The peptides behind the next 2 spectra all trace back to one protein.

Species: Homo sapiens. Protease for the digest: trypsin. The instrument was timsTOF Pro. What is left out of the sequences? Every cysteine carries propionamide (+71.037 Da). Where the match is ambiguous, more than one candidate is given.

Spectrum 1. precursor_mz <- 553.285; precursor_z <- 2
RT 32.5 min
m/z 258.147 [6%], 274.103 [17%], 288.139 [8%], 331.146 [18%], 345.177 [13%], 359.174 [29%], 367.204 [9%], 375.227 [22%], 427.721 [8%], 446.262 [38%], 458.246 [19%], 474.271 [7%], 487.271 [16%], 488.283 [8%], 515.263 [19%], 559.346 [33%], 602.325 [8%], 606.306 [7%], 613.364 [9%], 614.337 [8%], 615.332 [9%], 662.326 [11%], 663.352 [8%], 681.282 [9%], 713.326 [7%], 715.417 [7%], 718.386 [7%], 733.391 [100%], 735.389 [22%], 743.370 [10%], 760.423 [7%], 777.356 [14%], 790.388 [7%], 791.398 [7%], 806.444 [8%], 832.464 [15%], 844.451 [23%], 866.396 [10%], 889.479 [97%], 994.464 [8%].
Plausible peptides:
- SEGVCLAVEK: 0.99
Matched peaks: y3 at 375.227 | y4 at 446.262 | y5 at 559.346 | y6 at 733.391 | y6^2 at 367.204 | y7 at 832.464 | y8 at 889.479 | b3 at 274.103 | y2-H2O at 258.147 | b7-H2O at 713.326 | CL internal at 288.139 | GVC internal at 331.146 | CLA internal at 359.174 | VCLA internal at 458.246

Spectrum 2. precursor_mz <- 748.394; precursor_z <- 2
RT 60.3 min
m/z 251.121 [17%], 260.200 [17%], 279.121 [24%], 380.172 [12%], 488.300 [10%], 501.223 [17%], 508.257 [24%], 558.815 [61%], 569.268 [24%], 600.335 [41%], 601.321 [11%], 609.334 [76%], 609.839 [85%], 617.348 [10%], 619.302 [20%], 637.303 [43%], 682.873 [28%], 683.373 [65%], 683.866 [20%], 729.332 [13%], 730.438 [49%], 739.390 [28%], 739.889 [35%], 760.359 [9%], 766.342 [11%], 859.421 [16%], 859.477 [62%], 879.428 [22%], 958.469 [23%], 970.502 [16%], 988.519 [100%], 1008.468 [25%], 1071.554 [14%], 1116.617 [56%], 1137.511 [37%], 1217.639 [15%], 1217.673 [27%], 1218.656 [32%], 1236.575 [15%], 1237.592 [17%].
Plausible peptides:
- MFTKEELEEVIK: 0.99
Matched peaks: y2 at 260.200 | y4 at 488.300 | y5 at 617.348 | y6 at 730.438 | y7 at 859.477 | y8 at 988.519 | y9 at 1116.617 | y9^2 at 558.815 | y10 at 1217.673 | y10^2 at 609.334 | y11^2 at 682.873 | b2 at 279.121 | b4 at 508.257 | b5 at 637.303 | b6 at 766.342 | b7 at 879.428 | b8 at 1008.468 | b9 at 1137.511 | b9^2 at 569.268 | b10 at 1236.575 | y5-NH3 at 600.335 | y8-H2O at 970.502 | b5-H2O at 619.302 | a2 at 251.121 | precursor-H2O^2 at 739.390 | precursor-NH3^2 at 739.889 | EELE internal at 501.223 | y10^2 13C at 609.839

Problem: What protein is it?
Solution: Proteasome subunit alpha type-5 (PSMA5, P28066).

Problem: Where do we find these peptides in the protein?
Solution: SEGVCLAVEK (43-52), MFTKEELEEVIK (228-239).

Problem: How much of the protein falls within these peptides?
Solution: In residues: 22 of 241, or 9%.